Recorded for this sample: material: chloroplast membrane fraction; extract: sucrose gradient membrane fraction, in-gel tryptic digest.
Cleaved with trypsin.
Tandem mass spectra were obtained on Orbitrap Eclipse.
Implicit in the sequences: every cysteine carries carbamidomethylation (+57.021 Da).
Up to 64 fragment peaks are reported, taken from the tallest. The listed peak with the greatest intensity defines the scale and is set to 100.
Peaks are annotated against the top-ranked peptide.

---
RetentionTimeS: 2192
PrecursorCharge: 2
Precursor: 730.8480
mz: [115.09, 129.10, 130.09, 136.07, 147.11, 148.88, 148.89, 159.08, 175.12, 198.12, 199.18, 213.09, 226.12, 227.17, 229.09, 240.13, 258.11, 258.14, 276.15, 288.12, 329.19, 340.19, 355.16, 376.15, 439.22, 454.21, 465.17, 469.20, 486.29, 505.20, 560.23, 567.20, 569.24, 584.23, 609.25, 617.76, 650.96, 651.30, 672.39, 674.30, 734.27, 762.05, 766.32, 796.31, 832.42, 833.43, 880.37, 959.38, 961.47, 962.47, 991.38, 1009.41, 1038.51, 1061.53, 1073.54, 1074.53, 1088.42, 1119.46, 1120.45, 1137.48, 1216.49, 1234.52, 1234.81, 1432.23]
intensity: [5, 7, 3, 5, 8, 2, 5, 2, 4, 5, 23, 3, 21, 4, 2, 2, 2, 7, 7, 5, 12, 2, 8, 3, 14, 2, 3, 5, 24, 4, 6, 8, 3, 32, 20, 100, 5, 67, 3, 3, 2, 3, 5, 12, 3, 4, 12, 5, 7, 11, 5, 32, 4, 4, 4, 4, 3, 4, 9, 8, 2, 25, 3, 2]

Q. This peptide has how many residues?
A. Peptide length = 12 residues.

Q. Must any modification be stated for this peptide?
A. No, none to report.

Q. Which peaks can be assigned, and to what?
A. [(147.11, "y1"), (276.15, "y2"), (439.22, "y3"), (651.30, "y5"), (766.32, "y6"), (880.37, "y7"), (1009.41, "y8"), (1137.48, "y9"), (569.24, "y9^2"), (1234.52, "y10"), (617.76, "y10^2"), (674.30, "y11^2"), (227.17, "b2"), (129.10, "y1-H2O"), (130.09, "y1-NH3"), (258.14, "y2-H2O"), (1119.46, "y9-H2O"), (1120.45, "y9-NH3"), (560.23, "y9-H2O^2"), (609.25, "y10-NH3^2"), (199.18, "a2"), (198.12, "int(PQ-CO)"), (213.09, "int(DP)"), (226.12, "int(PQ)"), (258.11, "int(QE)"), (355.16, "int(PQE)"), (376.15, "int(PDY)"), (469.20, "int(PQEN)"), (505.20, "int(PDYE)"), (584.23, "int(PQEND)"), (136.07, "Imm-Y")]

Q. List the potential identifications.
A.
1. LIPQENDPDYEK, 99%

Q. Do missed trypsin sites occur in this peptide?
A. None present.

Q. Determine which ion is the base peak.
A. At m/z 617.76: y10^2, corresponding to the last 10 residues (PQENDPDYEK), charge 2+.

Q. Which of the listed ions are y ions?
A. y1, y2, y3, y5, y6, y7, y8, y9, y10 and y11.

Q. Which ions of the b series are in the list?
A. b2.